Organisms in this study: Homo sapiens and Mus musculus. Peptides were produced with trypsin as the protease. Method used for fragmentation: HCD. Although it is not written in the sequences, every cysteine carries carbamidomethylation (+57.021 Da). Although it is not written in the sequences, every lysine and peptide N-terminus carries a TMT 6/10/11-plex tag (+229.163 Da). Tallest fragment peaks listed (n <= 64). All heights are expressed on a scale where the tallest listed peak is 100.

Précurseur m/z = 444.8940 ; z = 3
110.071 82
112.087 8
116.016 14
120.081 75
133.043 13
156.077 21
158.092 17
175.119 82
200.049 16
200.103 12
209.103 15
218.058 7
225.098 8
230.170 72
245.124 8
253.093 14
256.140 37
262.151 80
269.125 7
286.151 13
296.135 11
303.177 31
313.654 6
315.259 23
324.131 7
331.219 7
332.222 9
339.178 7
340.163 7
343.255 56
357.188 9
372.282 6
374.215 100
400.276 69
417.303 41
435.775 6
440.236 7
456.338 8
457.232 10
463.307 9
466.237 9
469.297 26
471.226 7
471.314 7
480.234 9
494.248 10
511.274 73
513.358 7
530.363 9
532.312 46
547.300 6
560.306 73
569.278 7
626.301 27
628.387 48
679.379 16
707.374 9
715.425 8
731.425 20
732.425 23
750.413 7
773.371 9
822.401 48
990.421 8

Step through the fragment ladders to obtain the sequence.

Precursor (3+) at m/z 444.8940: neutral mass 1331.660 Da.

The y ions, taken from the C-terminus, build up from water plus a proton (19.018):
y1 175.119: +156.101 = R
y2 303.177: +128.058 = Q
y3 374.215: +71.038 = A
y4 511.274: +137.059 = H
y5 626.301: +115.027 = D
y6 773.371: +147.070 = F
y8 990.421: +217.050 = a gap (could be C(+57.02) + G, in either order)
Between the last y ion and the whole peptide (MH+): 342.25 = L/I with the terminal +229.16

Beginning at a proton (1.007), read the b ions from the N-terminus:
b1 343.255: +342.248 = L/I with the terminal +229.16
b2 400.276: +57.021 = G
b3 560.306: +160.030 = C(+57.02)
b4 707.374: +147.068 = F
b5 822.401: +115.027 = D

The sequence assigned to this spectrum is LGCFDHAQR, and its computed mass is 1331.661 Da. Telling L from I takes more than these masses.

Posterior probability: 0.99
Explained peaks:
y1: 175.119
y2: 303.177
y3: 374.215
y4: 511.274
y4^2+: 256.140
y5: 626.301
y5^2+: 313.654
y6: 773.371
y8: 990.421
b1: 343.255
b2: 400.276
b3: 560.306
b4: 707.374
b5: 822.401
b6^2+: 480.234
y1-NH3: 158.092
y2-NH3: 286.151
y3-NH3: 357.188
y4-NH3: 494.248
b6-H2O^2+: 471.226
a1: 315.259
a2: 372.282
a3: 532.312
a4: 679.379
internal-AQ: 200.103
internal-HA: 209.103
internal-GC: 218.058
internal-DH-CO: 225.098
internal-DH: 253.093
internal-DHA: 324.131
Imm-H: 110.071
Imm-R-NH3: 112.087
Imm-F: 120.081
Imm-C(cam): 133.043
whole tag: 230.170